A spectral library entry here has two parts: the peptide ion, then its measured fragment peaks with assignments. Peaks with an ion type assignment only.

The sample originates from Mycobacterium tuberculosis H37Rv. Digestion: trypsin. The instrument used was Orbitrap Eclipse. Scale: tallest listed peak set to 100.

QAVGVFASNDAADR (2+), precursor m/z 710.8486
'120.081','19' "imm(F)"
'172.108','13' "a2"
'175.118','32' "y1"
'182.093','10' "b2-H2O"
'200.103','15' "b2"
'228.134','100' "int(AVG)"
'281.161','15' "b3-H2O"
'282.145','22' "b3-NH3"
'299.172','66' "b3"
'338.182','13' "b4-H2O"
'339.166','26' "b4-NH3"
'432.219','21' "y4"
'701.841','32' "prec-H2O²⁺"
'748.323','35' "y7"
'819.358','30' "y8"
'966.428','100' "y9"
'1065.495','14' "y10"
'1221.588','27' "y12"
Confidence in the match: 90%

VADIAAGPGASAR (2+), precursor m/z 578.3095
'143.117','21' "a2"
'171.112','14' "b2"
'175.118','23' "y1"
'286.140','59' "b3"
'371.189','12' "int(ADIA)"
'399.219','12' "b4"
'558.301','35' "y6"
'615.322','74' "y7"
'686.363','75' "y8"
'757.397','100' "y9"
'870.473','20' "y10"
'985.502','23' "y11"
Confidence in the match: 99%

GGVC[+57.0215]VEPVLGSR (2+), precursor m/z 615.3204
'133.043','13' "imm(C(cam))"
'175.119','39' "y1"
'214.119','8' "b3"
'319.173','9' "y3"
'374.150','14' "b4"
'389.151','10' "int(C[+57.0215]VE)"
'508.766','8' "y9²⁺"
'628.380','100' "y6"
'739.411','9' "y7-H2O"
'757.423','85' "y7"
'856.491','59' "y8"
'1016.523','37' "y9"
Confidence in the match: 99%

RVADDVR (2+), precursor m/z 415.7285
'112.087','3' "imm(R-NH3)"
'157.109','6' "y1-H2O"
'158.092','15' "y1-NH3"
'175.119','46' "y1"
'257.160','9' "y2-NH3"
'274.188','100' "y2"
'389.214','5' "y3"
'407.219','5' "prec-NH3²⁺"
'425.215','8' "b4-NH3"
'442.242','20' "b4"
'540.244','14' "b5-NH3"
'557.269','67' "b5"
'575.281','8' "y5"
'656.342','6' "b6"
'674.344','9' "y6"
Confidence in the match: 99%

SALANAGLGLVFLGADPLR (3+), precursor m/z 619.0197
'120.081','49' "imm(F)"
'131.081','6' "a2"
'159.077','6' "b2"
'175.119','16' "y1"
'183.149','7' "int(PL-CO)"
'186.087','3' "int(AN)"
'211.145','5' "int(PL)"
'233.165','14' "int(FL-CO)"
'261.160','5' "int(FL)"
'272.162','7' "b3"
'368.226','11' "y3-NH3"
'385.256','87' "y3"
'483.255','4' "y4-NH3"
'500.283','10' "y4"
'528.284','4' "b6"
'568.271','5' "b7-NH3"
'571.321','9' "y5"
'628.341','100' "y6"
'681.350','4' "b8-NH3"
'737.399','5' "b9-H2O"
'738.378','9' "b9-NH3"
'741.424','35' "y7"
'755.402','12' "b9"
'851.458','13' "b10-NH3"
'868.487','10' "b10"
'888.492','35' "y8"
'967.549','7' "b11"
'987.551','9' "y9"
'1139.646','5' "y11-H2O"
'1157.664','7' "y11"
Confidence in the match: 99%